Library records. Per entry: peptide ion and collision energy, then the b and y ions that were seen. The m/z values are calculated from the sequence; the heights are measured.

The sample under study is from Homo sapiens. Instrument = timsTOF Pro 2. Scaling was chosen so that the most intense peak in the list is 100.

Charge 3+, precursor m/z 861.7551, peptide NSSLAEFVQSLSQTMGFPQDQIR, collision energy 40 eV
288.2030 21 y2
289.1143 32 b3
378.7036 55 y6^2+
402.1983 38 b4
416.2616 40 y3
473.2354 44 b5
531.2885 39 y4
546.2687 37 y9^2+
602.2780 27 b6
659.3471 30 y5
704.3379 49 y12^2+
749.3464 27 b7
756.3999 100 y6
848.4149 11 b8
868.4252 34 y15^2+
903.4683 32 y7
960.4897 82 y8
976.4734 23 b9
1063.5055 13 b10
1091.5303 32 y9
1091.5334 42 y19^2+
1176.5895 11 b11
1192.5779 24 y10
1263.6216 42 b12
1320.6365 20 y11
1407.6686 23 y12

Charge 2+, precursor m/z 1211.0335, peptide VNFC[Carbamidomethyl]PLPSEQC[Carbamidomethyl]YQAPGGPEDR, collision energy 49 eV
521.2177 26 b4
727.3369 72 y7
731.3545 84 b6
798.3741 94 y8
926.4326 100 y9
1623.6930 48 b13

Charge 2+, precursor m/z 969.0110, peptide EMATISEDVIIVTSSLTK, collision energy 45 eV
261.0904 69 b2
332.1275 54 b3
433.1751 36 b4
448.2766 74 y4
535.3086 81 y5
546.2592 65 b5
633.2913 49 b6
636.3563 51 y6
735.4247 70 y7
848.5088 68 y8
961.5928 48 y9
976.4292 42 b9
1060.6613 56 y10
1089.5133 49 b10
1175.6882 39 y11
1301.6658 56 b12
1304.7308 65 y12
1391.7628 100 y13

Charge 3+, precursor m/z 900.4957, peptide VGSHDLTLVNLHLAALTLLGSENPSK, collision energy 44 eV
331.1976 53 y3
412.2191 33 b8^2+
445.2405 41 y4
496.2150 14 b5
518.7747 52 b10^2+
574.2831 45 y5
575.3168 28 b11^2+
609.2991 70 b6
643.8462 100 b12^2+
661.3151 34 y6
700.3882 74 b13^2+
710.3468 44 b7
718.3366 13 y7
735.9068 77 b14^2+
771.4254 32 b15^2+
775.9305 29 y15^2+
823.4308 31 b8
827.9674 49 b16^2+
831.4207 32 y8
878.4912 46 b17^2+
889.4940 33 y17^2+
922.4993 38 b9
935.0333 48 b18^2+
944.5048 34 y9
991.5753 62 b19^2+
1020.0861 58 b20^2+
1036.5422 5 b10
1045.5524 26 y10
1046.0940 50 y20^2+
1063.6021 39 b21^2+
1102.6361 28 y21^2+
1149.6262 28 b11
1158.6365 27 y11
1160.1495 49 y22^2+
1185.1448 73 b23^2+
1300.7058 32 y25^2+
1300.7107 7 y13
1413.7948 48 y14

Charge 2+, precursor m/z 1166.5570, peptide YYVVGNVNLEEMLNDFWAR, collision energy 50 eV
246.1561 59 y2
327.1339 44 b2
426.2024 59 b3
432.2354 47 y3
525.2708 71 b4
579.3038 100 y4
582.2922 35 b5
694.3307 56 y5
696.3351 50 b6
795.4036 40 b7
808.3737 50 y6
909.4465 52 b8
921.4577 43 y7
1022.5306 54 b9
1052.4982 41 y8
1151.5731 11 b10
1181.5408 28 y9
1310.5834 46 y10
1423.6675 36 y11
1537.7104 20 y12

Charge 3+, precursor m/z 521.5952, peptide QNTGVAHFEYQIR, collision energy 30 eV
288.2030 51 y2
496.7511 33 y7^2+
532.2696 91 y8^2+
571.2834 33 b6
579.3250 100 y4
581.8038 47 y9^2+
610.3146 53 y10^2+
660.8384 57 y11^2+
708.3423 46 b7
708.3675 45 y5
717.8599 46 y12^2+
855.4108 45 b8
855.4359 75 y6
992.4948 32 y7
1063.5320 25 y8
1162.6003 18 y9
1219.6218 24 y10